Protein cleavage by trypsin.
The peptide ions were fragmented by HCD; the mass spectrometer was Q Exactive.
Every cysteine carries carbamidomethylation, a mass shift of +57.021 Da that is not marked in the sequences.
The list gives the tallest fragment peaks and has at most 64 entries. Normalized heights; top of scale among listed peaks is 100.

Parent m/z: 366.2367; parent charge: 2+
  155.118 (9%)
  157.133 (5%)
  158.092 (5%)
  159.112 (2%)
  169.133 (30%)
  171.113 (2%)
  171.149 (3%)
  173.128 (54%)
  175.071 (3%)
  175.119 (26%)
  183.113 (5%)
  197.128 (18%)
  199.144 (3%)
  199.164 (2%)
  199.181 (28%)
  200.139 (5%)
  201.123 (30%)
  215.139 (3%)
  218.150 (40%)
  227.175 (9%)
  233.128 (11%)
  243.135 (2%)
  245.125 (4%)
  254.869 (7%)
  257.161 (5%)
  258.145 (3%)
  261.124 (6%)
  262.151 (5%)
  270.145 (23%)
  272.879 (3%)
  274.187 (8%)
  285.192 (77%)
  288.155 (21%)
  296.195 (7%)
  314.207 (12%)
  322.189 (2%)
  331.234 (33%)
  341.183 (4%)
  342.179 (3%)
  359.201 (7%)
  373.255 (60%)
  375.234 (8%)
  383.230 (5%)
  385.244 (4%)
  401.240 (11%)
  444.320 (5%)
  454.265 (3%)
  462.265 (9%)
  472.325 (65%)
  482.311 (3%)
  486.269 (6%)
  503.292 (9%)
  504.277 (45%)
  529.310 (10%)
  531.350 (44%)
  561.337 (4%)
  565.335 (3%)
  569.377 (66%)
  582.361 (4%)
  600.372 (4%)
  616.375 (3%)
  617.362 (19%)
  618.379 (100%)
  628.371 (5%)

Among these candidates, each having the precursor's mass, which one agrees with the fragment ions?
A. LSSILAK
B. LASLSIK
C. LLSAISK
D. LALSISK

Final answer: A, LSSILAK.

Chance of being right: 98%
Interpreted peaks: 218.15: y2, 331.23: y3, 444.32: y4, 531.35: y5, 618.38: y6, 201.12: b2, 288.16: b3, 401.24: b4, 200.14: y2-H2O, 314.21: y3-NH3, 600.37: y6-H2O, 183.11: b2-H2O, 270.15: b3-H2O, 383.23: b4-H2O, 173.13: a2, 385.24: SILA internal